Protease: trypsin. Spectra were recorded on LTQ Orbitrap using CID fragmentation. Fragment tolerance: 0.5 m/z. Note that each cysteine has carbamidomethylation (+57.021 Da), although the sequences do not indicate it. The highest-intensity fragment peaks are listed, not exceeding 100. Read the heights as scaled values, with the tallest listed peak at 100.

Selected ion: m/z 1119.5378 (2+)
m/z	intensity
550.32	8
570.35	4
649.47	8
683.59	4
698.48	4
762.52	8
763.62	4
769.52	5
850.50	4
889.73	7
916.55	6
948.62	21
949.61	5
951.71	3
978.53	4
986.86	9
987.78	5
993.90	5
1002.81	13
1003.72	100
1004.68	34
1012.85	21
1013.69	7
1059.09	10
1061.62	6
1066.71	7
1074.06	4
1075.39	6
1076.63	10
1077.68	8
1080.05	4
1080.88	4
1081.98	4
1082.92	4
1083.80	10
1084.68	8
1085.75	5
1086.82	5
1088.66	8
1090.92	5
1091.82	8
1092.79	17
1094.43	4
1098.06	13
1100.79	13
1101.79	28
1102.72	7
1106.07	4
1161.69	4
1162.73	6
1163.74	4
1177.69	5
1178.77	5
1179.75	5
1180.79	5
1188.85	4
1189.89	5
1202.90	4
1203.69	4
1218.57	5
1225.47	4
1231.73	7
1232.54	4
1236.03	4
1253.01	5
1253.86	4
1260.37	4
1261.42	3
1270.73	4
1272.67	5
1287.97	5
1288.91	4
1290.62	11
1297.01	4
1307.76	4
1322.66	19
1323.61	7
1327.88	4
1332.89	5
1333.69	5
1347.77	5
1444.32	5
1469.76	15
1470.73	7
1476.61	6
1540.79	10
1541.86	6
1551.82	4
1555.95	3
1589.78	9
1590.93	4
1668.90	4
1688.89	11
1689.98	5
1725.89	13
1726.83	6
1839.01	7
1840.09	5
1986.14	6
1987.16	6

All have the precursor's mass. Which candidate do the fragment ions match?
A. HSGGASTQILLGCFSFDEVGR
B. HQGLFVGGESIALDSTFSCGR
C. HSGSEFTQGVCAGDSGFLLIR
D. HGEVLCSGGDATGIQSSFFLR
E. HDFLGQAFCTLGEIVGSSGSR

Chosen: E (HDFLGQAFCTLGEIVGSSGSR). Compare the matched b and y ions: 3 for A, 3 for B, 3 for C, 2 for D and 25 for E.

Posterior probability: 0.99
Marked peaks:
y10	948.62
y13	1322.66
y14	1469.76
y17	1725.89
b15	1688.89
b11	1290.62
y15	1540.79
b9	1076.63
b14	1589.78
y7	649.47
y6	550.32
y8	762.52
y14 isotope	1470.73
y18	1839.01
y13 isotope	1323.61
y12	1162.73
y17 isotope	1726.83
y11	1061.62
y19 isotope	1987.16
b8	916.55
y19	1986.14
y15 isotope	1541.86
b10	1177.69
b11-H2O	1272.67
y10 isotope	949.61
b7	769.52
b15 isotope	1689.98
b12	1347.77
y18 isotope	1840.09
b10 isotope	1178.77
b14 isotope	1590.93
y16	1668.90
b6	698.48
y12 isotope	1163.74
b5	570.35
y8 isotope	763.62